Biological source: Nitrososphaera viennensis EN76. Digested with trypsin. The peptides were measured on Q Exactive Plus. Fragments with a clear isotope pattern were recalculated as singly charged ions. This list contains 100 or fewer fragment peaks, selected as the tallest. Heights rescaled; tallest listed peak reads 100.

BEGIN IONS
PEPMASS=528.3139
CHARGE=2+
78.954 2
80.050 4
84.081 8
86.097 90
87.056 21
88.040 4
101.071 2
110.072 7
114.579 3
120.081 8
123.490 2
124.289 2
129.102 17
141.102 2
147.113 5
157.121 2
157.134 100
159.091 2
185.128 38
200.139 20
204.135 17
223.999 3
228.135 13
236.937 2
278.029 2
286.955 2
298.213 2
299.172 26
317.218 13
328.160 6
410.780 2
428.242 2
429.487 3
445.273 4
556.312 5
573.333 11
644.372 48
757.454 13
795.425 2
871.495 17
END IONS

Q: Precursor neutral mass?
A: (m/z − 1.00728) × 2 = 1054.613 Da.

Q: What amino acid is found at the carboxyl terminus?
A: Lysine (K)

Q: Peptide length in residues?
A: Residues: 10.

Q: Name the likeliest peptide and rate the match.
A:
#1 ALNLAQQLGK [0.99]

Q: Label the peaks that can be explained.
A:
a2: 157.13
imm. L/I: 86.10
y6: 644.37
b2: 185.13
b3: 299.17
imm. N: 87.06
LN-28 internal: 200.14
y1-18: 129.10
y8: 871.50
y2: 204.14
y3: 317.22
y7: 757.45
LN internal: 228.14
y5: 573.33
imm. K-17: 84.08
AQQ internal: 328.16
y5-17: 556.31
y1: 147.11
y4: 445.27
imm. Q: 101.07
y4-17: 428.24

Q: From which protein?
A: DNA topoisomerase 1 (topoI, A0A060HQD6), residues 251 to 260.

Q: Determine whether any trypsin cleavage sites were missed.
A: Zero.

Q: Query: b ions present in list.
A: b2 and b3.